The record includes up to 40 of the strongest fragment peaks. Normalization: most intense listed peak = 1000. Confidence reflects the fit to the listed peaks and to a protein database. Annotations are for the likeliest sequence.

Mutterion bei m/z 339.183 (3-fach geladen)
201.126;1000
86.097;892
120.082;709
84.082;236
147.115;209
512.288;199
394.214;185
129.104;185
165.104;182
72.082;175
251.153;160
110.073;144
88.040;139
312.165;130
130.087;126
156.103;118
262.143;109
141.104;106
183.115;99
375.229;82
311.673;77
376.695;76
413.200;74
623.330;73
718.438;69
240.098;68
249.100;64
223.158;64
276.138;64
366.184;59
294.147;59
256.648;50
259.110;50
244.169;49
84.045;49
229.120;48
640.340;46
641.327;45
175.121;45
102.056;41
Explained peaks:
| m/z | ion |
|---|---|
| 147.115 | y1 |
| 262.143 | y2 |
| 375.229 | y3 |
| 512.288 | y4 |
| 256.648 | y4 2+ |
| 640.340 | y5 |
| 394.214 | y6 2+ |
| 229.120 | b2 |
| 129.104 | y1-H2O |
| 130.087 | y1-NH3 |
| 623.330 | y5-NH3 |
| 311.673 | y5-H2O 2+ |
| 312.165 | y5-NH3 2+ |
| 88.040 | a1 |
| 201.126 | a2 |
| 223.158 | int HL-CO |
| 251.153 | int HL |
| 276.138 | int FQ |
| 366.184 | int HLD |
| 413.200 | int FQH |
| 84.045 | Imm-Q-NH3 |
| 84.082 | Imm-K-NH3 |
| 86.097 | Imm-L/I |
| 110.073 | Imm-H |
| 120.082 | Imm-F |
ID: DIFQHLDK [secure]
Share of listed intensity explained: 80%; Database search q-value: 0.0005; Taxon: Homo sapiens; Observed mass: 1014.527 Da; Stretches of unproven order: D1-I2

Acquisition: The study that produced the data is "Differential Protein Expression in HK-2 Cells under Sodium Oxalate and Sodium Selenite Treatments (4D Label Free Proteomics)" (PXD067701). The material is from Homo sapiens. Recorded for this sample: strain: HK-2; material: cells. The enzyme used for digestion was trypsin. Instrument used: Q Exactive. Fragmentation used: HCD.